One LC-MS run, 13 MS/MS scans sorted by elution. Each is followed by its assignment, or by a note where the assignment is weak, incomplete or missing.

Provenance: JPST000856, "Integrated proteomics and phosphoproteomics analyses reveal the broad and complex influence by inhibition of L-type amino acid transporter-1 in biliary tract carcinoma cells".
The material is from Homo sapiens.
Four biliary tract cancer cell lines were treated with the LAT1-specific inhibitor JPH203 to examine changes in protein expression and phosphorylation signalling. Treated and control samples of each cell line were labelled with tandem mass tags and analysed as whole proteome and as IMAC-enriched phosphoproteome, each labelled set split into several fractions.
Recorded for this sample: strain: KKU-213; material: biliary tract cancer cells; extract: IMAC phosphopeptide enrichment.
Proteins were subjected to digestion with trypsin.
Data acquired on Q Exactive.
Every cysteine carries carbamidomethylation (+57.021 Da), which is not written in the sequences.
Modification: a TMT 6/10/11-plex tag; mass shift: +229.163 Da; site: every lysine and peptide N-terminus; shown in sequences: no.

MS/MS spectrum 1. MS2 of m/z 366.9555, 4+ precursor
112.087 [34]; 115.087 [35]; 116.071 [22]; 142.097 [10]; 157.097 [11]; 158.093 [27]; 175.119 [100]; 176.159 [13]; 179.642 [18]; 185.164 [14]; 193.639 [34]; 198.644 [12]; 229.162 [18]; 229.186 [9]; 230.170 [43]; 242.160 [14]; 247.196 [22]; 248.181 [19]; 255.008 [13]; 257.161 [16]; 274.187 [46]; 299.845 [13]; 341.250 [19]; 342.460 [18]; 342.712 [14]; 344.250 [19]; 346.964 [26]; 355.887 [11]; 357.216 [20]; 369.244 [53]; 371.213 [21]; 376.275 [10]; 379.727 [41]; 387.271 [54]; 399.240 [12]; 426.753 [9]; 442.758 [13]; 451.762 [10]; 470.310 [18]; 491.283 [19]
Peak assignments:
- y1 +R, 175.119
- y2 +V, 274.187
- y3 +L, 387.271
- b1^2 +R, 193.639
- b5^2, 371.213
- b6^3 +R, 299.845
- y1-17, 158.093
- y2-17, 257.161
- y4-98, 470.310
- y7-98^2, 399.240
- y8-98^2, 442.758
- y9-98^2, 491.283
- parent-98^4, 342.460
- imm(R-17), 112.087
- whole tag, 230.170
- parent-98^4 13C, 342.712
Interpretation: RPSGNRT[Phospho]LVR (prob. 0.95) or RPS[Phospho]GNRTLVR (prob. 0.05)
Formula: C55[13C]4H107N21[15N]O19P | Theoretical neutral mass: 1463.7925 Da | Explained intensity: 52% | Taxon: Homo sapiens | Observed mass: 1463.793 Da | Order taken from the database: P2-N5

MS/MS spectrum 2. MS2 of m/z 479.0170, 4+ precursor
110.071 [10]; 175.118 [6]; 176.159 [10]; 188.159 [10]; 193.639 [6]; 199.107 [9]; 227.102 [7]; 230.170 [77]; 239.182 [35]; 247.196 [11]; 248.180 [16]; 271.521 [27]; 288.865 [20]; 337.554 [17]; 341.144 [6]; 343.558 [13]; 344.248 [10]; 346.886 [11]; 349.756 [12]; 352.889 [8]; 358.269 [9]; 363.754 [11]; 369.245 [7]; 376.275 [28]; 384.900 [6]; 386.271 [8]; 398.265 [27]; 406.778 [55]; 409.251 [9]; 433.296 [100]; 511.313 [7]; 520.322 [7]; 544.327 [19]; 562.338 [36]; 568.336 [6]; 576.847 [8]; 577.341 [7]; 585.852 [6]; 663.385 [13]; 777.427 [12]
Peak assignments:
- y1 +K, 376.275
- y2 +G, 433.296
- y3 +E, 562.338
- y4 +T, 663.385
- y5 +N, 777.427
- b1 +R, 386.271
- b1^2, 193.639
- y3-18, 544.327
- b2-17^2, 363.754
- b3-98^2, 406.778
- b6-98^2, 576.847
- internal PE-28, 199.107
- internal PE, 227.102
- internal PEN, 341.144
- whole tag, 230.170
Interpretation: RKS[Phospho]PENTEGK (prob. 0.99)
Formula: C70[13C]12H141N19[15N]3O27P | Theoretical neutral mass: 1912.0388 Da | Explained intensity: 56% | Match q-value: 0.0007 | Taxon: Homo sapiens | Observed mass: 1912.039 Da | Order taken from the database: K2-E5

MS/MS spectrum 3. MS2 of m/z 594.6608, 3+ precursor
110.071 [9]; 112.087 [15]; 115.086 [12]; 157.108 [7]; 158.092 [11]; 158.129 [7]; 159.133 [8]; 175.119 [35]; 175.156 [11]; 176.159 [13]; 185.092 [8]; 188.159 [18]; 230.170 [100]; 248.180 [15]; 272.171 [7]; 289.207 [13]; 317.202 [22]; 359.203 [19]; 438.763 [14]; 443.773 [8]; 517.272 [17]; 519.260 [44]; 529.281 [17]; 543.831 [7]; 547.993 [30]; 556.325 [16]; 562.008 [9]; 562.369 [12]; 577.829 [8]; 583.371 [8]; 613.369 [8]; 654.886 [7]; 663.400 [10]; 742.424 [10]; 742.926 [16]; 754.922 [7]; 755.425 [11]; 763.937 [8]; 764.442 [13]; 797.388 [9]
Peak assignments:
- y1 +R, 175.119
- y3 +PS, 359.203
- b1 +S, 317.202
- b3 +SD, 519.260
- b4^2 +K, 438.763
- b6^2 +PI, 543.831
- y1-18, 157.108
- y1-17, 158.092
- y8-98^2, 583.371
- b7-17^2, 613.369
- b8-98^2, 663.400
- a1, 289.207
- imm(R-17), 112.087
- whole tag, 230.170
Interpretation: SSDKPIRT[Phospho]PSR (prob. 0.98)
Formula: C67[13C]8H131N20[15N]2O25P | Theoretical neutral mass: 1780.9602 Da | Explained intensity: 51% | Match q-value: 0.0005 | Taxon: Homo sapiens | Observed mass: 1780.961 Da | Order taken from the database: S2-D3, P5-I6, R7-T8, P9-S10

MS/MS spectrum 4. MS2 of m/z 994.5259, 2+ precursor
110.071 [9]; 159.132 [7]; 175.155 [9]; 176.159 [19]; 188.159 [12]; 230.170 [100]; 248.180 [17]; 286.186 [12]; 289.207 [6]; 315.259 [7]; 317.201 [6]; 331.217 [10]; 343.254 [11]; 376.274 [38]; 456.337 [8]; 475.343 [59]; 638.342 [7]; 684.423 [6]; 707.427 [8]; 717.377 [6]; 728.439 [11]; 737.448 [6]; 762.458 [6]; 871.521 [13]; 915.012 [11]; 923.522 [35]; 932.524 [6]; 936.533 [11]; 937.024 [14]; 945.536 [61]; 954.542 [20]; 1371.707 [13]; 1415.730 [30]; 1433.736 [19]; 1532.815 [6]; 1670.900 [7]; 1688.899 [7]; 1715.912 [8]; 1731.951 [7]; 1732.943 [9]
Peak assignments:
- y1 +K, 376.274
- y2 +V, 475.343
- y5 +TAD, 762.458
- b1 +T, 331.217
- b4-17, 684.423
- b6-98, 871.521
- b11-98, 1415.730
- parent-98^2, 945.536
- whole tag, 230.170
Interpretation: TLTRTS[Phospho]QETADVK (prob. 0.55) or TLTRT[Phospho]SQETADVK (prob. 0.25) or TLT[Phospho]RTSQETADVK (prob. 0.10)
Taxon: Homo sapiens | Observed mass: 1987.037 Da

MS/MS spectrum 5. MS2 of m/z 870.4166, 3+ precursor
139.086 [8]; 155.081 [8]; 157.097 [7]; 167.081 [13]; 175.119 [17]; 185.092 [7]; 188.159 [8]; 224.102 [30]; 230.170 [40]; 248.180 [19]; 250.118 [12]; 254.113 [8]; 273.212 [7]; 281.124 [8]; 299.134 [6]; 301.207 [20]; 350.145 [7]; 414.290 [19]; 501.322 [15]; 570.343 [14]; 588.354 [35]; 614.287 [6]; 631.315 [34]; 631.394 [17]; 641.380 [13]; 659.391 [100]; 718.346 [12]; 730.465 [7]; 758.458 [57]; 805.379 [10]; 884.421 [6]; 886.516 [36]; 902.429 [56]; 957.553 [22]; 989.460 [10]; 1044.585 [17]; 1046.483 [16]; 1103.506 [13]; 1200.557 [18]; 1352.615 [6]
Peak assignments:
- y1 +R, 175.119
- y6, 631.315
- y7 +S, 718.346
- y8 +S, 805.379
- y9 +P, 902.429
- y10 +S, 989.460
- y11 +G, 1046.483
- y12 +G, 1103.506
- y13 +P, 1200.557
- b1 +A, 301.207
- b2 +L, 414.290
- b3 +S, 501.322
- b4 +S, 588.354
- b5 +A, 659.391
- b6 +V, 758.458
- b7 +Q, 886.516
- b8 +A, 957.553
- b9 +S, 1044.585
- y6-17, 614.287
- y9-18, 884.421
- b4-18, 570.343
- b5-18, 641.380
- a1, 273.212
- a5, 631.394
- a6, 730.465
- internal PG, 155.081
- internal SP-28, 157.097
- internal SP-18, 167.081
- internal SP, 185.092
- internal PGGS, 299.134
- whole tag, 230.170
Interpretation: ALSSAVQASPTS[Phospho]PGGSPSSPSSGQR (prob. 0.80) or ALSSAVQASPT[Phospho]SPGGSPSSPSSGQR (prob. 0.15)
Taxon: Homo sapiens | Observed mass: 2608.228 Da

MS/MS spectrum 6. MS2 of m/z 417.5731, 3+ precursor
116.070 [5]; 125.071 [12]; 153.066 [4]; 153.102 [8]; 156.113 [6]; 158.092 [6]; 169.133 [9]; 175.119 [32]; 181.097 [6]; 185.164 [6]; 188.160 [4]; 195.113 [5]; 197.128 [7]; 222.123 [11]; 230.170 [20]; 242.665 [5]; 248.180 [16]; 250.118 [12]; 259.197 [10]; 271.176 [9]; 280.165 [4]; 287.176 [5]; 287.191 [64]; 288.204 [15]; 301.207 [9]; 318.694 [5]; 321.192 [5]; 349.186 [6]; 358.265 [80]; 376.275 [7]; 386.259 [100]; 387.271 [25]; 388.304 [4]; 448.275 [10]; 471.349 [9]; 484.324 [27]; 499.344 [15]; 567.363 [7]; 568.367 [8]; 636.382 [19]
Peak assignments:
- y1 +R, 175.119
- y2 +I, 288.204
- y3 +V, 387.271
- y4 +P, 484.324
- y4^2, 242.665
- b1 +G, 287.191
- b2 +V, 386.259
- b3 +I, 499.344
- y1-17, 158.092
- y2-17, 271.176
- y5-98, 567.363
- b4-18, 568.367
- a1, 259.197
- a2, 358.265
- a3, 471.349
- internal PV-28, 169.133
- internal PV, 197.128
- whole tag, 230.170
Interpretation: GVIST[Phospho]PVIR (prob. 0.85) or GVIS[Phospho]TPVIR (prob. 0.15)
Formula: C50[13C]4H97N13[15N]O17P | Theoretical neutral mass: 1249.6998 Da | Explained intensity: 73% | Taxon: Homo sapiens | Observed mass: 1249.697 Da | Order taken from the database: S4-T5

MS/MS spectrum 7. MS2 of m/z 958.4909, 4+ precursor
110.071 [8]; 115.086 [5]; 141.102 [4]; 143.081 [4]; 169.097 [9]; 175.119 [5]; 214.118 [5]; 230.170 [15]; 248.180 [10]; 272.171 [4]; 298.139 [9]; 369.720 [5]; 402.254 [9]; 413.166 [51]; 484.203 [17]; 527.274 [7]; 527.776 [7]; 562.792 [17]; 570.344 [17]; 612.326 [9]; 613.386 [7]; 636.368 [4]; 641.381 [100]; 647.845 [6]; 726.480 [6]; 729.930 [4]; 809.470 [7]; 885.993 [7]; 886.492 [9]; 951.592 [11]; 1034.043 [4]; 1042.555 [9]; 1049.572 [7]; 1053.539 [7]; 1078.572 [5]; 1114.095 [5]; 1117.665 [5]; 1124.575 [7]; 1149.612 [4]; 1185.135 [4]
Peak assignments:
- y1 +R, 175.119
- y2 +P, 272.171
- y4 +PK, 726.480
- y6 +PQ, 951.592
- b2 +TA, 402.254
- b4 +PA, 570.344
- b5 +A, 641.381
- b7 +PA, 809.470
- b9 +ED, 1053.539
- b10 +A, 1124.575
- y8-98, 1117.665
- y14-98^2, 885.993
- y17-98^2, 1042.555
- a5, 613.386
- internal AA-28, 115.086
- internal AP-28, 141.102
- internal AA, 143.081
- internal AP, 169.097
- internal AAA, 214.118
- internal PAE, 298.139
- internal PAED, 413.166
- internal PAEDA, 484.203
- whole tag, 230.170
- y14-98^2 13C, 886.492
Interpretation: TAPAAPAEDAVAAAAAAPSEPSEPSRPS[Phospho]PQPKPR (prob. 0.80)
Observed mass: 3829.934 Da

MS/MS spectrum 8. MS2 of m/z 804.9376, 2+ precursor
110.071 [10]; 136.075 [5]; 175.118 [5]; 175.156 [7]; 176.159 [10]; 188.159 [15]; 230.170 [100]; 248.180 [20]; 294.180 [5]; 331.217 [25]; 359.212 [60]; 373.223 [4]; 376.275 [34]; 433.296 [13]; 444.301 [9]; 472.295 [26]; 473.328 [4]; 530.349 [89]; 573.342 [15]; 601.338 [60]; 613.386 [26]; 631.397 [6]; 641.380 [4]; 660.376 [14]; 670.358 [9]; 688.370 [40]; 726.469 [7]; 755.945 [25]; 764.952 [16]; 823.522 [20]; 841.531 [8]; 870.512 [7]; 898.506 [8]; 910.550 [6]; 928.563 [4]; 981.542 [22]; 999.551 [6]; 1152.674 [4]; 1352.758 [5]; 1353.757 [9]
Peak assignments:
- y1 +K, 376.275
- y2 +G, 433.296
- y3 +P, 530.349
- b1 +E, 359.212
- b2 +L, 472.295
- b3 +E, 601.338
- b4 +S, 688.370
- b6 +PL, 898.506
- y4-98, 613.386
- y5-98, 726.469
- y6-98, 823.522
- y7-98, 910.550
- y9-98, 1152.674
- b4-18, 670.358
- b7-98, 981.542
- a1, 331.217
- a2, 444.301
- a3, 573.342
- a4, 660.376
- a6, 870.512
- parent-98^2, 755.945
- whole tag, 230.170
Interpretation: ELESPLT[Phospho]PGK (prob. 0.99)
Formula: C63[13C]8H120N13[15N]2O24P | Theoretical neutral mass: 1607.8577 Da | Explained intensity: 81% | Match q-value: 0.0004 | Taxon: Homo sapiens | Observed mass: 1607.861 Da | Order taken from the database: P5-L6

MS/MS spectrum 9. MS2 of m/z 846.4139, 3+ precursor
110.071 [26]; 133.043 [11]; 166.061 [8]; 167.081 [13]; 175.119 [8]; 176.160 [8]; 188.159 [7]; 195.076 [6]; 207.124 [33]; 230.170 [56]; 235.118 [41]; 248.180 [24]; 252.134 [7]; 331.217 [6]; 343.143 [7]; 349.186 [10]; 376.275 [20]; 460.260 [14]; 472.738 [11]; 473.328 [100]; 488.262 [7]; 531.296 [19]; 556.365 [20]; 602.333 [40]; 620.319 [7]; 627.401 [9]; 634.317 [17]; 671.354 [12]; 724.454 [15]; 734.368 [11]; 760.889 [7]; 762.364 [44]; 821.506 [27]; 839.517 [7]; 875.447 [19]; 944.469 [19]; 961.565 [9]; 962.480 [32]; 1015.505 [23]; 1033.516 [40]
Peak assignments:
- y1 +K, 376.275
- y2 +P, 473.328
- b1 +T, 331.217
- b2 +E, 460.260
- b3 +A, 531.296
- b4 +A, 602.333
- b5 +C, 762.364
- b6 +L, 875.447
- b7 +S, 962.480
- b8 +A, 1033.516
- b10^2 +PH, 634.317
- y3-98, 556.365
- y4-98, 627.401
- y5-98, 724.454
- y6-98, 821.506
- b7-18, 944.469
- b8-18, 1015.505
- b13-98^2, 760.889
- a5, 734.368
- internal PH-28, 207.124
- internal PH, 235.118
- imm(H), 110.071
- imm(C(cam)), 133.043
- whole tag, 230.170
Interpretation: TEAACLSAPHLAS[Phospho]PPAT[Phospho]PK (prob. 0.99)
Formula: C99[13C]8H177N25[15N]2O37P2S | Theoretical neutral mass: 2536.2204 Da | Explained intensity: 81% | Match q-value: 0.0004 | Taxon: Homo sapiens | Observed mass: 2536.220 Da | Order taken from the database: P9-H10, L11-T17

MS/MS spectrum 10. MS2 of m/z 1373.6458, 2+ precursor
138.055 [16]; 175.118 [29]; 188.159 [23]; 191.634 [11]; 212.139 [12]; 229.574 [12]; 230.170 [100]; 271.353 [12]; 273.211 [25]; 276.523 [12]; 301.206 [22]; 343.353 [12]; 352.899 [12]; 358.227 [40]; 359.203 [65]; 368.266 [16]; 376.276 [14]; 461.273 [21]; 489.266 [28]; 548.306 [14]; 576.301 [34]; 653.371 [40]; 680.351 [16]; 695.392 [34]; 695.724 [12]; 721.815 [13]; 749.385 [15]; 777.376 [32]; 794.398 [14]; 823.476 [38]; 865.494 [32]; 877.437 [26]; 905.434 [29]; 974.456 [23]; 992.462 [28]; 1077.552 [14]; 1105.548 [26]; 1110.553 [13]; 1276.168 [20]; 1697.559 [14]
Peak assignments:
- y1 +R, 175.118
- y3 +PS, 359.203
- b1 +A, 301.206
- b2 +G, 358.227
- b3 +M, 489.266
- b4 +S, 576.301
- b6 +SN, 777.376
- b7 +Q, 905.434
- b8 +S, 992.462
- b9 +I, 1105.548
- y6-98, 695.392
- y8-98, 865.494
- b8-18, 974.456
- a1, 273.211
- a3, 461.273
- a4, 548.306
- a7, 877.437
- a9, 1077.552
- whole tag, 230.170
Interpretation: AGMSSNQSISS[Phospho]PVLDAVPRT[Phospho]PSR (prob. 0.55) or AGMSSNQSIS[Phospho]SPVLDAVPRT[Phospho]PSR (prob. 0.40)
Taxon: Homo sapiens | Observed mass: 2745.277 Da

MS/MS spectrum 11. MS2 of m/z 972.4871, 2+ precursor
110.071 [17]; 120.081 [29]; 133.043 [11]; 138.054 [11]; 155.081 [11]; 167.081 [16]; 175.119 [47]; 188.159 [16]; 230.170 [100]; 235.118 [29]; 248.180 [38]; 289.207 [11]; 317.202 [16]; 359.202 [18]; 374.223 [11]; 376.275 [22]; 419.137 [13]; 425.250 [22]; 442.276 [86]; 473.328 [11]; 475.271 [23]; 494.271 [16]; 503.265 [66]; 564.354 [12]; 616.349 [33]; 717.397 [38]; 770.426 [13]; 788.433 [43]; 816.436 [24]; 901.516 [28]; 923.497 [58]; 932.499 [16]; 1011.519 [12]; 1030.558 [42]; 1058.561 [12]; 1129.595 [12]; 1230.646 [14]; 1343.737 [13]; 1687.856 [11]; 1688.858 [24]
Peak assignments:
- y1 +R, 175.119
- y4 +PGL, 442.276
- b1 +S, 317.202
- b2 +G, 374.223
- b3 +E, 503.265
- b4 +L, 616.349
- b5 +T, 717.397
- b6 +A, 788.433
- b7 +L, 901.516
- b8 +E, 1030.558
- y4-17, 425.250
- y8-98, 816.436
- y10-98, 1058.561
- y11-98, 1129.595
- y12-98, 1230.646
- y13-98, 1343.737
- b6-18, 770.426
- a1, 289.207
- a3, 475.271
- parent-98^2, 923.497
- internal PG, 155.081
- imm(F), 120.081
- whole tag, 230.170
Interpretation: SGELTALEFSAS[Phospho]PGLR (prob. 0.80) or SGELTALEFS[Phospho]ASPGLR (prob. 0.20)
Taxon: Homo sapiens | Observed mass: 1942.960 Da

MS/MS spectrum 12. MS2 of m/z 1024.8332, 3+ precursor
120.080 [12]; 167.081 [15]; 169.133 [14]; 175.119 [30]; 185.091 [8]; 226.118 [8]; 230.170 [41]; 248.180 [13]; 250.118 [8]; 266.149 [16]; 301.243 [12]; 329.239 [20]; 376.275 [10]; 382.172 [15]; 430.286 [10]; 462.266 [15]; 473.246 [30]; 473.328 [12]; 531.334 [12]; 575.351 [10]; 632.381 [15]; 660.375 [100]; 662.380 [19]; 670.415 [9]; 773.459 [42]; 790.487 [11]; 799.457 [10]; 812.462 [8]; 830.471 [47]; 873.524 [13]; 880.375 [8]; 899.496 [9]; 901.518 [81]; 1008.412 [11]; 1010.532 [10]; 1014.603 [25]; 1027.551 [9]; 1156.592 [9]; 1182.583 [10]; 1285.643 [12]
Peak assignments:
- y1 +R, 175.119
- y4 +SSL, 462.266
- y5 +L, 575.351
- y6 +S, 662.380
- y8 +PA, 830.471
- b1 +V, 329.239
- b2 +T, 430.286
- b3 +T, 531.334
- b4 +E, 660.375
- b5 +I, 773.459
- b6 +Q, 901.518
- b7 +L, 1014.603
- y8-18, 812.462
- y9-98, 899.496
- y10-98, 1027.551
- y11-98, 1156.592
- y12-98, 1285.643
- a1, 301.243
- a4, 632.381
- a6, 873.524
- internal PS-18, 167.081
- internal PS, 185.091
- whole tag, 230.170
Interpretation: VTTEIQLPSQS[Phospho]PVEEQS[Phospho]PASLSSLR (prob. 0.70) or VTTEIQLPS[Phospho]QSPVEEQS[Phospho]PASLSSLR (prob. 0.25)
Taxon: Homo sapiens | Observed mass: 3071.478 Da

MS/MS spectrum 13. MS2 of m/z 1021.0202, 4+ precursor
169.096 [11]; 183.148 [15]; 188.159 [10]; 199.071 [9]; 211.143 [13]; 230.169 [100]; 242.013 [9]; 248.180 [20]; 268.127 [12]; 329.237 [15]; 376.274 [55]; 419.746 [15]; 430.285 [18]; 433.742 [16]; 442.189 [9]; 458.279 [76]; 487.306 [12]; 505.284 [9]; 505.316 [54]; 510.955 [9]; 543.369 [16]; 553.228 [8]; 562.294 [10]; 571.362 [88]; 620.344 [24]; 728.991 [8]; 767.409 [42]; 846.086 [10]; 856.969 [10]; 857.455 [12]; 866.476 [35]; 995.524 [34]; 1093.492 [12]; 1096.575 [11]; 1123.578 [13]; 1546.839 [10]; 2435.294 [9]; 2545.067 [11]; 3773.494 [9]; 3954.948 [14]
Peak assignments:
- y1 +K, 376.274
- y2 +E, 505.316
- y3 +D, 620.344
- y4 +F, 767.409
- y5 +V, 866.476
- y5^2, 433.742
- y6 +E, 995.524
- y7 +T, 1096.575
- b1 +V, 329.237
- b2 +E, 458.279
- b3 +L, 571.362
- b7, 1093.492
- y2-18, 487.306
- b8-98, 1123.578
- a2, 430.285
- a3, 543.369
- internal PA, 169.096
- internal LP-28, 183.148
- internal LP, 211.143
- whole tag, 230.169
Interpretation: VELPS[Phospho]EEQVSGSQGPSEEKPAPLATEVFDEK (prob. 0.90)
Formula: C167[13C]12H286N38[15N]3O64P | Theoretical neutral mass: 4080.0437 Da | Explained intensity: 76% | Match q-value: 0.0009 | Taxon: Homo sapiens | Observed mass: 4080.052 Da | Order taken from the database: P4-E7, Q8-A24